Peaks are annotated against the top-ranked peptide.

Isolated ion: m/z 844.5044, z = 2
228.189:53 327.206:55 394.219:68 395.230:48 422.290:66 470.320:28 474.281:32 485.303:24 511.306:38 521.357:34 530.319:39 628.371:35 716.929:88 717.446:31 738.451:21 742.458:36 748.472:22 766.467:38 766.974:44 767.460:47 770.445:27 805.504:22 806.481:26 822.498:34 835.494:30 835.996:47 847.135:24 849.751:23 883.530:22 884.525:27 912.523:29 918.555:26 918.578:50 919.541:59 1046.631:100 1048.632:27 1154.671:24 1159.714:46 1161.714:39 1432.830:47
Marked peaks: y_9 = 1046.631, y_13²⁺ = 716.929, y_8 = 918.578, precursor-NH3²⁺ = 835.996, y_13 = 1432.830, y_10 = 1159.714, y_14²⁺ M+1 = 766.974, y_14²⁺ = 766.467, precursor-H2O²⁺ = 835.494, b_7 = 770.445, y_6 = 748.472, y_7 = 805.504, b_8 = 883.530
Assignment: [Carbamidomethyl]-VVSSVLQLGNIVFKK
Match confidence: likely, 70%
Lower-ranked matches: something unlisted (unlikely, 30%)
Precursor neutral mass: 1686.994 Da

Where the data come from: The origin of the sample is Mus musculus. Digestion of the proteins employed trypsin.